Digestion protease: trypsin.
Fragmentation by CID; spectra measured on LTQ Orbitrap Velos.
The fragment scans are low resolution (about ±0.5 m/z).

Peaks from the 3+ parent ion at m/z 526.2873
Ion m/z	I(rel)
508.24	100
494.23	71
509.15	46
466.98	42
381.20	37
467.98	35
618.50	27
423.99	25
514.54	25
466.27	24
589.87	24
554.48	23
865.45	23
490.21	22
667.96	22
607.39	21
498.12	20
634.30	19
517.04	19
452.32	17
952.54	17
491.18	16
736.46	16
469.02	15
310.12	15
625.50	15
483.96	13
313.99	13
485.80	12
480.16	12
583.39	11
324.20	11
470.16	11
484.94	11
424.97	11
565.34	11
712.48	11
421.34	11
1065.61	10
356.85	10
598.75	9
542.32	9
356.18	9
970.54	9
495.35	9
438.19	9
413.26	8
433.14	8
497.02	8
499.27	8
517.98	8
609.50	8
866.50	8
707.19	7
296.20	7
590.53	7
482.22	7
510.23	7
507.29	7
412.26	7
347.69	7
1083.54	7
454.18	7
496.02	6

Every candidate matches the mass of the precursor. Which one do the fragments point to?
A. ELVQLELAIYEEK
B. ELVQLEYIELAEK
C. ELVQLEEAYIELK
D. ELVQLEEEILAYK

D = ELVQLEEEILAYK.

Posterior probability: 99%
Labelled peaks: 310.12 is y2; 381.20 is y3; 494.23 is y4; 607.39 is y5; 736.46 is y6; 865.45 is y7; 433.14 is y7 2+; 554.48 is y9 2+; 618.50 is y10 2+; 667.96 is y11 2+; 583.39 is b5; 712.48 is b6; 356.85 is b6 2+; 421.34 is b7 2+; 970.54 is b8; 485.80 is b8 2+; 1083.54 is b9; 542.32 is b9 2+; 598.75 is b10 2+; 634.30 is b11 2+; 609.50 is y10-H2O 2+; 324.20 is b3-H2O; 452.32 is b4-H2O; 565.34 is b5-H2O; 347.69 is b6-H2O 2+; 412.26 is b7-H2O 2+; 589.87 is b10-H2O 2+; 625.50 is b11-H2O 2+; 495.35 is y4 M+1; 866.50 is y7 M+1